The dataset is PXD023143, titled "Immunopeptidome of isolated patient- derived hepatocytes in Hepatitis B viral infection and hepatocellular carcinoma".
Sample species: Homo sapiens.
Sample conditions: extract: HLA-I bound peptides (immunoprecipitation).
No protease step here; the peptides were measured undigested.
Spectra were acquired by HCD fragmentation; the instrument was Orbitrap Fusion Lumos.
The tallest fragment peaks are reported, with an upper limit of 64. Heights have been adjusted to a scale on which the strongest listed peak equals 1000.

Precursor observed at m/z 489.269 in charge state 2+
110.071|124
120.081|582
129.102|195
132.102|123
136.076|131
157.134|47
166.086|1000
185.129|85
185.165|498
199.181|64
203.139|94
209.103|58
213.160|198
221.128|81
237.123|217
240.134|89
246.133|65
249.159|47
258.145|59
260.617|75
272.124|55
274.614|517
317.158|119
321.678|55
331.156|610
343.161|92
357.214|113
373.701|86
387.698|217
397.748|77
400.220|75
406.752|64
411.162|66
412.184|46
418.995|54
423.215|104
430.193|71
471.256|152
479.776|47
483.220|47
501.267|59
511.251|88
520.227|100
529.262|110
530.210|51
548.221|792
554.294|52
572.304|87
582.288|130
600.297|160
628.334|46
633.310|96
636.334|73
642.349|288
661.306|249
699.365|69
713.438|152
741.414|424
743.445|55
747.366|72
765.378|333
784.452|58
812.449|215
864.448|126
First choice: LVEKGDVAF
P(correct): 99%
PTMs: none | Formula: C45H72N10O14 | Intensity explained: 44% | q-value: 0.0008 | Measured neutral mass: 976.523 Da
Fragment annotation: imm F 120.08, y1 166.09, a2 185.17, b2 213.16, y2 237.12, internal GDV 272.12, b6++ 321.68, internal GDVA 343.16, internal VEK 357.21, internal KGDV 400.22, internal EKGD 430.19, y6 636.33, b6 642.35, b7 741.41, y7-H2O 747.37, y7 765.38, a8 784.45, b8 812.45, y8 864.45